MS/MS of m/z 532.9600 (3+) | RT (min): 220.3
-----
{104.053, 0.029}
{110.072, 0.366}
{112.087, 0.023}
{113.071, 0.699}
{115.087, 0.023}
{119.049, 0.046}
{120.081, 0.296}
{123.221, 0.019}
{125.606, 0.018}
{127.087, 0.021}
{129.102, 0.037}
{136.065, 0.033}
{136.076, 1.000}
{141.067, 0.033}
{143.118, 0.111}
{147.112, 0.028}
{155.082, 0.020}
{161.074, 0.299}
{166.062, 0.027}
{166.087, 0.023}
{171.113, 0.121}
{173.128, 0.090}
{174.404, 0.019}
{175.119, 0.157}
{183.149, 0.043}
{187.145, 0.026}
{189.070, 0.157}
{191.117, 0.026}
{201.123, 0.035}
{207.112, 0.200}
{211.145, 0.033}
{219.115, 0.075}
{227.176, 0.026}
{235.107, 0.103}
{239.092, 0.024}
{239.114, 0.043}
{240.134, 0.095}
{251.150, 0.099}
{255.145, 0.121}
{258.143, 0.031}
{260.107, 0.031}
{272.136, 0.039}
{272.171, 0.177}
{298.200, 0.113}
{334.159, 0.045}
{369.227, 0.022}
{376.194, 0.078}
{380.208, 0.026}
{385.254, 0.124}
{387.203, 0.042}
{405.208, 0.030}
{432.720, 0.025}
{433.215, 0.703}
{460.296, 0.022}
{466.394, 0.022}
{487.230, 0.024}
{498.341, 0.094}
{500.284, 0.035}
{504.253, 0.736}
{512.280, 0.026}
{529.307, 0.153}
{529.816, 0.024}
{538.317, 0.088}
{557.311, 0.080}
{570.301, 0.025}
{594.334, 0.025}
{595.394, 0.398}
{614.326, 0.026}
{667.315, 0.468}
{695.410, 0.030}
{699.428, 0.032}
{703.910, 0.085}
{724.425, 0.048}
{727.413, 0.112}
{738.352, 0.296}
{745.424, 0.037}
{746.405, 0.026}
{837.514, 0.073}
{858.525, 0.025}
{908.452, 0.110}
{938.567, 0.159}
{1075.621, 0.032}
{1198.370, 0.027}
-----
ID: [Carbamyl]-M[Oxidation]AFLHTLEPLIPR (prob. 0.99)
Elemental formula: C73H117N19O19S; Calculated monoisotopic mass: 1595.8494 Da; Precursor mass error: +5.5 ppm; Matched intensity: 27%; Bond coverage: 10 of 12; From protein: Scaffold protein ILK (ILK, Q13418); Protein's organism: Homo sapiens; Measured neutral mass: 1595.858 Da; Order taken from the database: A2-L4
Peak labels: 104.053 -> Imm-M, 110.072 -> Imm-H, 112.087 -> Imm-R-NH3, 120.081 -> Imm-F, 175.119 -> y(1), 255.145 -> y(2)-NH3, 272.171 -> y(2), 298.200 -> y(5)++, 385.254 -> y(3), 498.341 -> y(4), 529.307 -> y(9)-H2O++, 538.317 -> y(9)++, 595.394 -> y(5), 703.910 -> y(12)++, 724.425 -> y(6), 837.514 -> y(7), 938.567 -> y(8), 1075.621 -> y(9)

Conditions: This one is from Homo sapiens. Recorded for this sample: material: formalin-fixed paraffin-embedded tumor tissue; clinical group: diffuse large B-cell lymphoma; mixed: patient tumor and super-SILAC cell line standard; extract: tryptic peptides, strong anion exchange fractionation. Dissociation method: HCD.